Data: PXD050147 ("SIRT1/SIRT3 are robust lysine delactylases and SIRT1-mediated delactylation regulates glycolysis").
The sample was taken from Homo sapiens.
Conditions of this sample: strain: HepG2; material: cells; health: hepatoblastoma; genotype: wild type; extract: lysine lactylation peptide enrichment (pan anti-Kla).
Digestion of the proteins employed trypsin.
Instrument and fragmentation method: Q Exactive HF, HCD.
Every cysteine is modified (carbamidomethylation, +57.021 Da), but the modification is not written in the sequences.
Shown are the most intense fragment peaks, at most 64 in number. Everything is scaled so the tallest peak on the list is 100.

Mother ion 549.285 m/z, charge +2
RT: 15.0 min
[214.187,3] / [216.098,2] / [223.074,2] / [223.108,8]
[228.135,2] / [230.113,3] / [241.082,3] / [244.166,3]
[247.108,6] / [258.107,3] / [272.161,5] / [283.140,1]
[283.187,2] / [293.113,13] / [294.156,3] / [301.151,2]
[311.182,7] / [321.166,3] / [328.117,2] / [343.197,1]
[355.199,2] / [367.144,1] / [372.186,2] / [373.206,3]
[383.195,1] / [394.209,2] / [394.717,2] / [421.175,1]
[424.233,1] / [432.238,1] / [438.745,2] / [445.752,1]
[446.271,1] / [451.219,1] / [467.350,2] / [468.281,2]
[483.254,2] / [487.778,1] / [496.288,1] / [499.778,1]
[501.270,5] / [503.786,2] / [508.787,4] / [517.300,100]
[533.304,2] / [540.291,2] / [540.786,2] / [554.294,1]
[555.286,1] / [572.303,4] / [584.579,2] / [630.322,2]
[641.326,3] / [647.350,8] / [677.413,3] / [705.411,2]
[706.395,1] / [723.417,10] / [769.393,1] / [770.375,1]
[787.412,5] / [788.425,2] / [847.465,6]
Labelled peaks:
446.271  y4
533.304  y5
647.350  y6
847.465  y7
424.233  y7^2
451.219  b3
283.140  b4^2
630.322  y6-NH3
223.108  a2
Proposed peptides:
1. SYK[Lactyl]NSGTIR, probability 0.40
2. something unlisted, probability 0.60
Neutral mass: 1096.555 Da